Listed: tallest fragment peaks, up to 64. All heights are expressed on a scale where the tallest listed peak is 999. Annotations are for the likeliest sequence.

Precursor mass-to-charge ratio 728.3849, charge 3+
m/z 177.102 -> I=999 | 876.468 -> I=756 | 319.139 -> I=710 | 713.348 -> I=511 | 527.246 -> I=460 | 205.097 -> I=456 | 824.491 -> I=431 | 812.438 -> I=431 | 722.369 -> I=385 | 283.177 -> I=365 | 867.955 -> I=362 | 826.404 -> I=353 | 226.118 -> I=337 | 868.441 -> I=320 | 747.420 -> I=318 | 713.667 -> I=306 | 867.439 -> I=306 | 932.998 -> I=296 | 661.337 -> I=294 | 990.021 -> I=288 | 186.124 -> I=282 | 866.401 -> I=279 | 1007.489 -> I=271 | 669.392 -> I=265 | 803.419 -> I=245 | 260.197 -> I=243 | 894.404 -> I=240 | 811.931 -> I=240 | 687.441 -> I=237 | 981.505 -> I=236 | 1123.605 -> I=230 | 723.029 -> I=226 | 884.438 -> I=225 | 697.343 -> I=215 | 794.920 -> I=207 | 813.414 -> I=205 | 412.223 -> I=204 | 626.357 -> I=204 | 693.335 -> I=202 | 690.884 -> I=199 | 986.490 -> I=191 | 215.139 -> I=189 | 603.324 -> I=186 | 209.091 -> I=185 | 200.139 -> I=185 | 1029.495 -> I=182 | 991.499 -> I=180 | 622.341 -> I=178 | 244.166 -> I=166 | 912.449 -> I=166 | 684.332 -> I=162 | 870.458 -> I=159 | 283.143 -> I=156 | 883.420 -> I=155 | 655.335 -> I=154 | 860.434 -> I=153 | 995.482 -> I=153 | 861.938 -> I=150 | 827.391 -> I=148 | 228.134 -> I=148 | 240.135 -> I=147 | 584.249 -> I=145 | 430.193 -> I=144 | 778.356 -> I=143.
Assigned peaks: 260.197 y2 +LK, 244.166 y4++ +QV, 687.441 y6 +SI, 824.491 y7 +H, 1123.605 y10 +NNA, 626.357 y11++ +K, 690.884 y12++ +E, 747.420 y13++ +L, 811.931 y14++ +E, 876.468 y15++ +E, 932.998 y16++ +L, 622.341 y16+++, 990.021 y17++ +N, 205.097 b2 +GF, 319.139 b3 +N, 803.419 y14-NH3++, 867.955 y15-NH3++, 981.505 y17-NH3++, 177.102 a2, 722.369 precursor-H2O+++, 200.139 internal NL-CO, 228.134 internal NL, 812.438 y14++ 13C
Leading candidate: GFNLEELEKNNAHSIQVLK [confident]
Mods: none
Elemental formula: C96H155N27O31
Monoisotopic mass: 2182.1382 Da
Precursor error: -2.5 ppm
Matched intensity: 46%
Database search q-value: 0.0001
From protein: Guanine nucleotide-binding protein-like 3 (Gnl3, Q8CI11)
Protein positions: 421-439
Taxon: Mus musculus
Measured neutral mass: 2182.133 Da
Order taken from the database: G1-F2, N10-A12, S14-I15, Q16-V17, L18-K19

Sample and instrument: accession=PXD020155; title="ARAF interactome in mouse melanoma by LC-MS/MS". The sample was taken from Mus musculus. Experimental condition: strain: NRAS-mutated mouse melanoma cells; material: cultured melanoma cells; medium: HAM F-12 with 10% fetal bovine serum; extract: anti-ARAF immunoprecipitation, on-bead tryptic digest. Peptides were produced with trypsin as the protease. Spectra from Q Exactive HF-X, fragmentation method HCD.